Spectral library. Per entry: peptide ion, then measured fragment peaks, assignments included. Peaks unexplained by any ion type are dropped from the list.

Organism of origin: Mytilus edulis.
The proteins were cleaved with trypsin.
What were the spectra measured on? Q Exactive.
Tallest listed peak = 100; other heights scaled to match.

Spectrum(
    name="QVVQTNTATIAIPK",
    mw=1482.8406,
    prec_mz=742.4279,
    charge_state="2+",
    data={129.102: (46, "y1-H2O"), 130.086: (18, "y1-NH3"), 147.112: (26, "y1"), 200.139: (77, "a2"), 210.123: (16, "b2-H2O"), 211.107: (14, "b2-NH3"), 226.154: (15, "y2-H2O"), 228.133: (44, "b2"), 244.165: (100, "y2"), 282.179: (5, "int(AIP)"), 309.191: (12, "b3-H2O"), 310.174: (7, "b3-NH3"), 327.203: (6, "b3"), 357.250: (5, "y3"), 428.283: (5, "y4"), 539.282: (5, "b5-NH3"), 733.405: (5, "parent-H2O 2+"), 928.536: (12, "y9"), 1029.586: (17, "y10"), 1109.581: (6, "b11-H2O"), 1157.633: (12, "y11"), 1256.702: (11, "y12")}
)
How sure: very high, 99%

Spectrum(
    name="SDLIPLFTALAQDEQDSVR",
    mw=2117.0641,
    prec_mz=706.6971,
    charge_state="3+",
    data={175.070: (6, "a2"), 175.118: (13, "y1"), 183.149: (54, "int(IP-CO)"), 203.065: (27, "b2"), 211.143: (40, "int(IP)"), 231.112: (6, "int(FT-H2O)"), 249.123: (6, "int(FT)"), 286.175: (6, "int(TAL)"), 288.155: (10, "a3"), 316.150: (100, "b3"), 342.202: (7, "int(DLI)"), 358.209: (9, "int(PLF)"), 361.217: (33, "y3"), 459.258: (7, "int(PLFT)"), 476.243: (10, "y4"), 530.292: (22, "int(PLFTA)"), 604.302: (24, "y5"), 643.378: (13, "int(PLFTAL)"), 733.340: (58, "y6"), 848.368: (62, "y7"), 959.396: (13, "y8-NH3"), 976.425: (43, "y8"), 1047.467: (90, "y9"), 1160.557: (46, "y10"), 1231.587: (36, "y11"), 1332.629: (28, "y12"), 1333.637: (28, "y12 isotope"), 1479.704: (25, "y13")}
)
How sure: very high, 99%

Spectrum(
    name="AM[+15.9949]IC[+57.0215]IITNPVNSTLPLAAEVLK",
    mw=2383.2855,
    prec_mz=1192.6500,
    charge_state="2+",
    data={211.142: (4, "int(LP)"), 219.079: (38, "b2"), 246.126: (17, "int(IC[+57.0215]-CO)"), 260.196: (6, "y2"), 261.125: (4, "int(M[+15.9949]I)"), 274.121: (28, "int(IC[+57.0215])"), 282.180: (6, "int(PLA)"), 300.154: (4, "int(AEV)"), 311.170: (5, "int(NPV)"), 332.162: (25, "b3"), 353.219: (4, "int(PLAA)"), 359.263: (5, "y3"), 387.206: (18, "int(IC[+57.0215]I)"), 398.202: (5, "int(PVNS)"), 421.153: (6, "int(M[+15.9949]IC[+57.0215])"), 464.195: (4, "a4"), 482.259: (23, "int(PLAAE)"), 488.309: (6, "y4"), 492.192: (36, "b4"), 541.278: (14, "b5-CH4SO"), 559.344: (16, "y5"), 577.281: (19, "a5"), 581.325: (20, "int(PLAAEV)"), 605.276: (30, "b5"), 630.378: (6, "y6"), 654.363: (6, "b6-CH4SO"), 718.358: (12, "b6"), 840.516: (99, "y8"), 915.430: (4, "b8-H2O"), 953.599: (16, "y9"), 1054.646: (15, "y10"), 1141.676: (12, "y11"), 1255.715: (25, "y12"), 1354.782: (5, "y13"), 1434.823: (13, "y14-NH3"), 1451.845: (92, "y14"), 1452.847: (100, "y14 isotope"), 1548.846: (4, "y15-NH3"), 1565.892: (26, "y15"), 1648.918: (4, "y16-H2O"), 1666.935: (34, "y16"), 1667.936: (40, "y16 isotope"), 1780.009: (12, "y17"), 1780.997: (19, "y17 isotope")}
)
How sure: very high, 99%

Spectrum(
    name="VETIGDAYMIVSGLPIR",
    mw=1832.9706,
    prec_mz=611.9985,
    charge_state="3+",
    data={136.076: (17, "immonium Y"), 175.119: (14, "y1"), 183.149: (7, "int(LP-CO)"), 187.143: (8, "int(TI-CO)"), 193.130: (2, "y3 2+"), 201.123: (16, "a2"), 207.112: (13, "int(AY-CO)"), 211.143: (4, "int(LP)"), 215.138: (2, "int(TI)"), 226.117: (3, "int(VSG-H2O)"), 229.117: (12, "b2"), 235.106: (2, "int(AY)"), 244.091: (3, "int(GDA)"), 244.128: (3, "int(VSG)"), 312.153: (7, "b3-H2O"), 330.165: (3, "b3"), 368.228: (27, "y3-NH3"), 385.255: (23, "y3"), 498.336: (7, "y4"), 555.360: (46, "y5"), 642.392: (100, "y6"), 668.323: (7, "b7-H2O"), 686.328: (7, "b7"), 723.445: (3, "y7-H2O"), 741.460: (75, "y7"), 831.388: (10, "b8-H2O"), 849.395: (12, "b8"), 854.544: (29, "y8"), 962.430: (9, "b9-H2O"), 980.437: (3, "b9"), 981.443: (3, "b9 isotope"), 1148.651: (3, "y10")}
)
How sure: very high, 99%

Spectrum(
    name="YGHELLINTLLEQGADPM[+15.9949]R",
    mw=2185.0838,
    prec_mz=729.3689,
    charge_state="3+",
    data={175.119: (20, "y1"), 324.131: (8, "int(GHE)"), 355.207: (100, "y3-CH4SO"), 419.206: (89, "y3"), 521.271: (29, "b9 2+"), 534.235: (8, "y4"), 598.295: (52, "y6-CH4SO"), 600.276: (27, "b5"), 662.288: (51, "y6"), 713.365: (61, "b6"), 726.351: (38, "y7-CH4SO"), 790.349: (29, "y7"), 826.442: (51, "b7"), 855.392: (38, "y8-CH4SO"), 919.392: (14, "y8"), 940.482: (26, "b8"), 968.475: (25, "y9-CH4SO"), 1003.505: (40, "y18-NH3 2+"), 1023.522: (30, "b9-H2O"), 1024.512: (26, "b9-NH3"), 1032.478: (27, "y9"), 1041.538: (49, "b9"), 1154.602: (10, "b10")}
)
How sure: very high, 99%